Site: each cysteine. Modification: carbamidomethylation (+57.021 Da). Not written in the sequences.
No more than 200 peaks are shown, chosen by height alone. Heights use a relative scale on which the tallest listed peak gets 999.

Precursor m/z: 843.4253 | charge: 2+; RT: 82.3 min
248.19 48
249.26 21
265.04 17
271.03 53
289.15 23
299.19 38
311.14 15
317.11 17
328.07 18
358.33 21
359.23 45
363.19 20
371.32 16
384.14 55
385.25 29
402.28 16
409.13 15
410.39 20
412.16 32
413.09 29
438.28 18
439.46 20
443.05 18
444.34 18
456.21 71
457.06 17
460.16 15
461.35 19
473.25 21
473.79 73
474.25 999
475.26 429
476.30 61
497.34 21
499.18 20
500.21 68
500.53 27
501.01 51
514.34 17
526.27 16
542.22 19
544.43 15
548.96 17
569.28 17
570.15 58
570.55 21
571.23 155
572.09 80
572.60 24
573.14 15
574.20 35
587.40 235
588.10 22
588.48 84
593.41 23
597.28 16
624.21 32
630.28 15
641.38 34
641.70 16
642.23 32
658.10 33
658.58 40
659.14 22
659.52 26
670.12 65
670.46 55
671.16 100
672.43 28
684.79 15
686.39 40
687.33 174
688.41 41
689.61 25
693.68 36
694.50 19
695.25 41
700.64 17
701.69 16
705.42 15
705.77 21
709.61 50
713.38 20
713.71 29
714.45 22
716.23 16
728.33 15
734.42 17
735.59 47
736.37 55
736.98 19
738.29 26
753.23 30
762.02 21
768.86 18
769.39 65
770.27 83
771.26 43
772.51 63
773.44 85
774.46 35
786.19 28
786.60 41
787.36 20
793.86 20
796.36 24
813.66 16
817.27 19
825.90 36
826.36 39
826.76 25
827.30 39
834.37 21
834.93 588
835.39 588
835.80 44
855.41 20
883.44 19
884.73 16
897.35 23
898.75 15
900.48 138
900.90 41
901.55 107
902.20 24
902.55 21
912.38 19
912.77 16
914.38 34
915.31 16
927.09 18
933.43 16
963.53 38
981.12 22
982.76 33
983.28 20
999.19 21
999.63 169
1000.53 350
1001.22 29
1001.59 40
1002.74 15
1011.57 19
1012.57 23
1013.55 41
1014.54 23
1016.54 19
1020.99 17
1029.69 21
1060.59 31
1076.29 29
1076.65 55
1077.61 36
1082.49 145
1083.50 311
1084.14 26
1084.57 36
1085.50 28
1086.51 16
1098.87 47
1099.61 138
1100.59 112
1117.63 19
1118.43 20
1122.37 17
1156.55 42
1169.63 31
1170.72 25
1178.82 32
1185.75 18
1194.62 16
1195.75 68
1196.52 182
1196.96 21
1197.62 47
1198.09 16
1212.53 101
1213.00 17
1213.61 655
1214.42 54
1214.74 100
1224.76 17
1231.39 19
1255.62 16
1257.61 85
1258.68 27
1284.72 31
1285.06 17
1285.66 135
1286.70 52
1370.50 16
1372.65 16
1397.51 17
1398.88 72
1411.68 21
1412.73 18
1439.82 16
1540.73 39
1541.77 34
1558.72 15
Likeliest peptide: QCIDAVVQNALPETK (confidence 99%)
Formula: C71H120N20O25S; Calculated monoisotopic mass: 1684.8454 Da; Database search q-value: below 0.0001; Taxon: Prymnesium parvum; Order taken from the database: Q1-C2, A5-V6, N9-A10, P12-E13, T14-K15
Fragment matches:
y2+	248.19
b2-H2O+	271.03
b2+	289.15
y3-H2O+	359.23
b3-H2O+	384.14
y4+	474.25
y4+ isotope	475.26
b4-NH3+	500.21
b5-NH3+	571.23
y5+	587.40
y6-NH3+	641.38
b6+	687.33
b6+ isotope	688.41
b7-NH3+	769.39
y7+	772.51
p-NH3++	835.39
y8+	900.48
b8+	914.38
b8+ isotope	915.31
y9+	999.63
a9+	1000.53
b10-NH3+	1082.49
b10+	1099.61
b10+ isotope	1100.59
y11+	1169.63
y11+ isotope	1170.72
b11+	1212.53
y12+	1284.72

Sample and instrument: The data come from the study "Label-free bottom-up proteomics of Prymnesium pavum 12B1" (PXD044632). The sample is from Prymnesium parvum. Proteolytic enzyme: trypsin. The measurements used Orbitrap Fusion as the mass spectrometer and CID for fragmentation. Fragment m/z values are accurate only to about 0.5.